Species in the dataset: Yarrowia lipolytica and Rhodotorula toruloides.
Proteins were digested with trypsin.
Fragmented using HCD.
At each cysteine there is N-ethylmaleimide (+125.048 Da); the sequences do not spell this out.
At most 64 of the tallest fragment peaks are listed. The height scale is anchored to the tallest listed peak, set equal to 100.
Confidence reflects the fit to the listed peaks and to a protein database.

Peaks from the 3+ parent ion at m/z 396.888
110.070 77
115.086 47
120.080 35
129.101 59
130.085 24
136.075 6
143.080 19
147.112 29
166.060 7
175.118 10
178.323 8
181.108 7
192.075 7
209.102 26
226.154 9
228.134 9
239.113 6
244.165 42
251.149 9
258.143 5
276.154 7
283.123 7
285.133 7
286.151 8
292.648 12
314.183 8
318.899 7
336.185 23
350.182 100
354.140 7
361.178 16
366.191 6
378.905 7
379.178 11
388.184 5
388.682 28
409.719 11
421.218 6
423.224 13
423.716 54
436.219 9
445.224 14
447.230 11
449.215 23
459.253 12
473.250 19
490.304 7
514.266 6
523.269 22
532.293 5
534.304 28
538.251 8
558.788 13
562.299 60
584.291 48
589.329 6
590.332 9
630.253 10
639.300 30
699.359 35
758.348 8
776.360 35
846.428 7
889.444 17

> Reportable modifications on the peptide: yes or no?
No, nothing to report.

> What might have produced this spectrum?
- REYLHFVPK: confident

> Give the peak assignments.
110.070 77 H immonium
115.086 47 ?
120.080 35 F immonium
129.101 59 y(1)-H2O
130.085 24 y(1)-NH3
136.075 6 Y immonium
143.080 19 ?
147.112 29 y(1)
166.060 7 ?
175.118 10 ?
178.323 8 ?
181.108 7 ?
192.075 7 ?
209.102 26 ?
226.154 9 y(2)-H2O
228.134 9 ?
239.113 6 ?
244.165 42 y(2)
251.149 9 internal LH
258.143 5 ?
276.154 7 ?
283.123 7 ?
285.133 7 internal HF
286.151 8 b(2)
292.648 12 ?
314.183 8 y(5)++
318.899 7 ?
336.185 23 ?
350.182 100 b(5)++
354.140 7 ?
361.178 16 ?
366.191 6 ?
378.905 7 ?
379.178 11 ?
388.184 5 ?
388.682 28 ?
409.719 11 ?
421.218 6 a(3)
423.224 13 ?
423.716 54 b(6)++
436.219 9 ?
445.224 14 ?
447.230 11 ?
449.215 23 b(3)
459.253 12 ?
473.250 19 b(7)++
490.304 7 y(4)
514.266 6 ?
523.269 22 ?
532.293 5 ?
534.304 28 a(4)
538.251 8 ?
558.788 13 ?
562.299 60 b(4)
584.291 48 ?
589.329 6 ?
590.332 9 ?
630.253 10 ?
639.300 30 ?
699.359 35 b(5)
758.348 8 ?
776.360 35 ?
846.428 7 b(6)
889.444 17 ?
Probable co-eluting peptide: AAGVIHTDFEK (3+, m/z 396.54): b(2) 143.080, y(2) 276.154, y(3) 423.224, y(4) 538.251, y(5) 639.300, y(6) 776.360, y(7) 889.444